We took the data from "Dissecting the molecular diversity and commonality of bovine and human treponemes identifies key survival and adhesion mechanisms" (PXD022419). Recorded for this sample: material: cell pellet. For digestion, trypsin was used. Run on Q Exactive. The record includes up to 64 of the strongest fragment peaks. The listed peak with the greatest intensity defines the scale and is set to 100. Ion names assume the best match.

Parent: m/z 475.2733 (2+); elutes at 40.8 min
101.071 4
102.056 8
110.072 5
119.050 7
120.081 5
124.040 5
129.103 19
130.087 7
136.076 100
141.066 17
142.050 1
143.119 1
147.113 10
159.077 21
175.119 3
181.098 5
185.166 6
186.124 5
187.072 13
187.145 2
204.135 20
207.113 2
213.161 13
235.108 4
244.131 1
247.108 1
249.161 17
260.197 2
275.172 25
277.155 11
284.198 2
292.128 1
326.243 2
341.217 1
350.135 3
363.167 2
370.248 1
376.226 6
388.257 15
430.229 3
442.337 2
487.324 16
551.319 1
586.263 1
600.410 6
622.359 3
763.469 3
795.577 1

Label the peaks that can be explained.
mz,ion
147.113,y(1) +K
204.135,y(2) +G
275.172,y(3) +A
388.257,y(4) +L
487.324,y(5) +V
600.410,y(6) +I
763.469,y(7) +Y
187.072,b(2) +GE
350.135,b(3) +Y
129.103,y(1)-H2O
130.087,y(1)-NH3
186.124,y(2)-H2O
370.248,y(4)-H2O
159.077,a(2)
185.166,internal IV-CO
213.161,internal IV
249.161,internal YI-CO
277.155,internal YI
284.198,internal VLA
326.243,internal IVL
341.217,internal VLAG
376.226,internal YIV
102.056,immonium E
136.076,immonium Y

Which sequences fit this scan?
#1 GEYIVLAGK [99%]

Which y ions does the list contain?
y1, y2, y3, y4, y5, y6 and y7.

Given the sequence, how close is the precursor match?
The calculated m/z comes out at 475.2713, for an error of +4.2 ppm.

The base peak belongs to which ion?
mz=136.076; ion=immonium Y; description=the immonium ion of tyrosine

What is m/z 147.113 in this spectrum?
The peak at m/z 147.113 belongs to y(1), i.e. the last residue (K), charge 1+.